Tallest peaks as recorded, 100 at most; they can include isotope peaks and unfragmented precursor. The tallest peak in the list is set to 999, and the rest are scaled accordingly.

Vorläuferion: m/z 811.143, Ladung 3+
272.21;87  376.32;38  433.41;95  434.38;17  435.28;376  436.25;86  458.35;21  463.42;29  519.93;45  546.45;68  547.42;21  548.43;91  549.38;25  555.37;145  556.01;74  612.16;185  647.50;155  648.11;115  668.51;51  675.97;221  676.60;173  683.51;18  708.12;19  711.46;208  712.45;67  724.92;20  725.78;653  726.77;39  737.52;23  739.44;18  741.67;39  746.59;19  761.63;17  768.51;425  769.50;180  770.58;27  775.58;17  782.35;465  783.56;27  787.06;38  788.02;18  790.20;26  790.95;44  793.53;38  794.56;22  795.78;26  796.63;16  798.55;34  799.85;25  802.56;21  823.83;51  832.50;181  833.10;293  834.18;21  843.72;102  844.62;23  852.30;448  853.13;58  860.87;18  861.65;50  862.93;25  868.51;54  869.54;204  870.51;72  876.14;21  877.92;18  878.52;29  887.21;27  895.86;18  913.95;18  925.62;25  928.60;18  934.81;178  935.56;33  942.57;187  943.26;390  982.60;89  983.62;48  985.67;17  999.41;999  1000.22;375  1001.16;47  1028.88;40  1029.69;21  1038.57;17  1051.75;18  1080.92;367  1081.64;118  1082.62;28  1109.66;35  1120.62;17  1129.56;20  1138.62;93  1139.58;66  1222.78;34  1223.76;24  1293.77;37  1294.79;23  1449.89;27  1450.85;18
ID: (tmt)-VEPISLGLALAGVLTGYIYPR
Posterior probability: 99%
Mods: a TMT 6/10/11-plex tag on the N-terminus; Formula: C112[13C]4H188N25[15N]O30; Monoisotopic mass: 2430.4089 Da; Share of listed intensity explained: 67%; Bonds covered: 16 of 20; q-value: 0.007; Protein match: Torsin-1A (TOR1A, O14656); Location: 21-41; Stretches of unproven order: V1-E2, S5-L6, L8-A9, P20-R21
Ions assigned:
* 999.41 = b18++
* 725.78 = b13++
* 782.35 = b14++ or y15++
* 852.30 = b16-H2O++
* 768.51 = y6
* 435.28 = y3
* 1080.92 = b19++
* 675.97 = b12++
* 711.46 = y5
* 869.54 = y7
* 942.57 = b17++
* 612.16 = b10++
* 832.50 = b15++
* 769.50 = y6 13C
* 647.50 = b11++
* 555.37 = b3
* 1081.64 = y9
* 1138.62 = y10
* 548.43 = y4
* 982.60 = y8
* 272.21 = y2
* 436.25 = y3 13C
* 870.51 = y7 13C
* 712.45 = y5 13C
* 1139.58 = y10 13C
* 868.51 = b6
* 668.51 = b4
* 983.62 = y8 13C
* 1293.77 = b11
* 1109.66 = b9
* 1222.78 = b10
* 1082.62 = y9 13C
* 1449.89 = b13
* 925.62 = b7
* 549.38 = y4 13C
* 1223.76 = b10 13C
* 1294.79 = b11 13C
* 737.52 = b5-H2O
* 458.35 = b2
* 1450.85 = b13 13C

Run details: The sample was sourced from Homo sapiens. Proteins were cut into peptides with trypsin. MS instrument: Orbitrap Fusion Lumos | fragmentation: CID. Expect fragment mass errors of up to 0.5 m/z.